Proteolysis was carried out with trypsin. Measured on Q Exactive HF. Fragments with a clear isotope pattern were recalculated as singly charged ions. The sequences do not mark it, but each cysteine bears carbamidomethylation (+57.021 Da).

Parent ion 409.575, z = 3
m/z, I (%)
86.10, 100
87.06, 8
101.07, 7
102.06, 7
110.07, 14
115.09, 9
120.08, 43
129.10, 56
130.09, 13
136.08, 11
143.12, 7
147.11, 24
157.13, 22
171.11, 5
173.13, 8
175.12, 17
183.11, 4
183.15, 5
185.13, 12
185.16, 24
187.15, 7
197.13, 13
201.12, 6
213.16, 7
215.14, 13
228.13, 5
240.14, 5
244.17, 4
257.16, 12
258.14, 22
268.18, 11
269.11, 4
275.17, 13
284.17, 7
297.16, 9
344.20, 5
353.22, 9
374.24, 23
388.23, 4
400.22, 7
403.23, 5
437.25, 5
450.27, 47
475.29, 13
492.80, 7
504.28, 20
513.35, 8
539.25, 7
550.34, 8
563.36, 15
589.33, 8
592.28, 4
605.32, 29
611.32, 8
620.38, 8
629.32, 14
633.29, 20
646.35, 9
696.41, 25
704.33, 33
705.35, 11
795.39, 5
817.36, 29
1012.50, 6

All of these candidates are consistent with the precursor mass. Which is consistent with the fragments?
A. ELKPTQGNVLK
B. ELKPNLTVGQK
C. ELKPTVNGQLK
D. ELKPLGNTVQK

Answer: D (ELKPLGNTVQK). Ion matches (b and y): 2 for A, 3 for B, 2 for C and 7 for D.

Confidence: 99%
Interpreted peaks: 86.10 imm. L/I, 87.06 imm. N, 101.07 imm. Q, 102.06 a1, 129.10 y1-H2O, 130.09 y1-NH3, 147.11 y1, 215.14 a2, 257.16 y2-H2O, 258.14 y2-NH3, 275.17 y2, 353.22 b3-H2O, 374.24 y3, 450.27 b4-H2O, 475.29 y4, 492.80 y9(2+), 563.36 b5-H2O, 589.33 y5, 620.38 b6-H2O, 629.32 y6-NH3, 646.35 y6